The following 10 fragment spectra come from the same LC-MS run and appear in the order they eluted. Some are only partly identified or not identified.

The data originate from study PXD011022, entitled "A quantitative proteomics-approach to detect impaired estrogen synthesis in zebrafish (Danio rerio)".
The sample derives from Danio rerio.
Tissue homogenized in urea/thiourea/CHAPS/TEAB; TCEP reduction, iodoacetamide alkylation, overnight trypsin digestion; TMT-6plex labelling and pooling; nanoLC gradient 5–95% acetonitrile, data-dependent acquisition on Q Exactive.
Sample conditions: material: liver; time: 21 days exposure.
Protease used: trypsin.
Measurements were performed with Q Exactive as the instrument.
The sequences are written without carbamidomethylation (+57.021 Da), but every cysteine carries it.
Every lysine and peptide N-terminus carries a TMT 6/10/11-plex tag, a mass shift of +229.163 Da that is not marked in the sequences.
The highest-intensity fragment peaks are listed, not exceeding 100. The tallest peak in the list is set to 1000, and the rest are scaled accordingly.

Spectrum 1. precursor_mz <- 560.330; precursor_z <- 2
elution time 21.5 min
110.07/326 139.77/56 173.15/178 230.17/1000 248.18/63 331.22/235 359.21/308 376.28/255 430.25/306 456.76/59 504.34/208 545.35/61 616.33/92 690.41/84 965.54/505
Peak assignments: -
Call: not identified

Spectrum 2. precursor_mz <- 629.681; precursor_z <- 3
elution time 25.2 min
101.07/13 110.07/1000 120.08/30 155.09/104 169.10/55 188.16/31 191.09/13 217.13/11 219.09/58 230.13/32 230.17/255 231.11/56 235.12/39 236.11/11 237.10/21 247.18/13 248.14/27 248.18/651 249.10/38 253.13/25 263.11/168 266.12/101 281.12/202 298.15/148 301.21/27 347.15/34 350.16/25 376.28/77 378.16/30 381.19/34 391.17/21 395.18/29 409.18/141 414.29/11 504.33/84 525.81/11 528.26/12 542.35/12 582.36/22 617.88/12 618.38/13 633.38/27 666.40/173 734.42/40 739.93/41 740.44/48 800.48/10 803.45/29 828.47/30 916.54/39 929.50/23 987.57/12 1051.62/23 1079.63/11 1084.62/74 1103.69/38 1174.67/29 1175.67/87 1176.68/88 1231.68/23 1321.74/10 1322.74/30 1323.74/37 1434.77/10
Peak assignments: 376.28 [y1]; 504.33 [y2]; 633.38 [y3]; 734.42 [y4]; 740.44 [b4]; 101.07 [imm. Q]; 230.17 [intact tag]
Call: NIWPPSTQTEQK
Confidence: 0.70

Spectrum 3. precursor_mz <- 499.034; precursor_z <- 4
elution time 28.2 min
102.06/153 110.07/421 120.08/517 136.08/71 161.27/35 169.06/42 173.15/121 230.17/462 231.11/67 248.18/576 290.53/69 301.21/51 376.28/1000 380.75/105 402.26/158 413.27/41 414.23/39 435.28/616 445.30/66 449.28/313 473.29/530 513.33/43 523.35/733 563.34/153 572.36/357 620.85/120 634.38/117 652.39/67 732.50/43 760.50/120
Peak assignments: 376.28 [y1]; 301.21 [b1]; 402.26 [b2]; 572.36 [b4]; 414.23 [SLVN internal]; 102.06 [imm. E]; 110.07 [imm. H]; 230.17 [intact tag]
Call: ATVATQSLVNEHHK
Confidence: 0.80

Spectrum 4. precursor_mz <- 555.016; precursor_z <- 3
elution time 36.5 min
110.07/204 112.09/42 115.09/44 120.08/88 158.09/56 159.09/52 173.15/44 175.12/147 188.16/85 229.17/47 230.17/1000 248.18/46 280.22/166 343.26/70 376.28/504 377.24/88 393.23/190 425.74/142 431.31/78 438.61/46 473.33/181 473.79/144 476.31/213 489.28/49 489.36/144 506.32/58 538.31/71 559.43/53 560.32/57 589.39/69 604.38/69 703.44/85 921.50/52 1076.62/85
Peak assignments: -
Call: none found

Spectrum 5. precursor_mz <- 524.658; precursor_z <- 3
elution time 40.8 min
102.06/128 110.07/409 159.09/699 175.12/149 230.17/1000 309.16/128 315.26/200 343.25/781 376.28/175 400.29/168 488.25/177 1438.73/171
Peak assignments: -
Call: unassigned

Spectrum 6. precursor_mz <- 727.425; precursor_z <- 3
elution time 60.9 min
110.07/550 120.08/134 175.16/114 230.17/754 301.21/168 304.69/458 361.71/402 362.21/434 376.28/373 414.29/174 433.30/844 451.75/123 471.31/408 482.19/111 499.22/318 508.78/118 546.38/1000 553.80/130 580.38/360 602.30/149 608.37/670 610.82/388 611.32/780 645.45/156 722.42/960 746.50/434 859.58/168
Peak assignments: 376.28 [y1]; 433.30 [y2]; 546.38 [y3]; 414.29 [b2]; 471.31 [b3]; 120.08 [imm. F]; 230.17 [intact tag]
Call: LAGCTIFITGASRGIGK
Confidence: 0.55

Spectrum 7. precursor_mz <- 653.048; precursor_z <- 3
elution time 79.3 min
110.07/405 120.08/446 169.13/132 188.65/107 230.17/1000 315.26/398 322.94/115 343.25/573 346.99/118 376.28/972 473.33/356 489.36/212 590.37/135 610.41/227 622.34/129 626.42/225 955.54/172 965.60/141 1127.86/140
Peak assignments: -
Call: not identified

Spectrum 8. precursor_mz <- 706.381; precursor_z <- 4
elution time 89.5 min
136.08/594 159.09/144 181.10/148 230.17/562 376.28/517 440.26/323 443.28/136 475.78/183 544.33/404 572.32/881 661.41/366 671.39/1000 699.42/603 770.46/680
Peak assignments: 376.28 [y1]; 544.33 [y7++]; 443.28 [b2]; 572.32 [b3]; 671.39 [b4]; 770.46 [b5]; 136.08 [imm. Y]; 159.09 [imm. W]; 230.17 [intact tag]
Call: VNEVVLNYSSGTGWPVFRPDK
Confidence: 0.90
PTMs: only the fixed ones | Formula: C124[13C]8H202N30[15N]2O36

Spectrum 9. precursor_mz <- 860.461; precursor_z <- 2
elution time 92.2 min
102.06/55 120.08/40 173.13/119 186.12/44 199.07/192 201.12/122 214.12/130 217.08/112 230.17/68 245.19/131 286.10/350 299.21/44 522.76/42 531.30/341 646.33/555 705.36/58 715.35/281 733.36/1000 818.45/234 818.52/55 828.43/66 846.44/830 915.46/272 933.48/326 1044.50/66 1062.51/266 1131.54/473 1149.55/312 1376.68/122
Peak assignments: 531.30 [y4]; 646.33 [y5]; 733.36 [y6]; 933.48 [y8]; 715.35 [y6-H2O]; 915.46 [y8-H2O]; 173.13 [TV-CO internal]; 201.12 [TV internal]; 102.06 [imm. E]; 230.17 [intact tag]
Call: RTGSVGTVSDQEVR
Confidence: 0.45

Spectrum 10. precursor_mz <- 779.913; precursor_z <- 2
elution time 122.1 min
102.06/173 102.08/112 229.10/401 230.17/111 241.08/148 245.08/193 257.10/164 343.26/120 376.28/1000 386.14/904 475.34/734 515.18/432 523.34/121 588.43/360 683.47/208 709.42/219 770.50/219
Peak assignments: -
Call: unidentified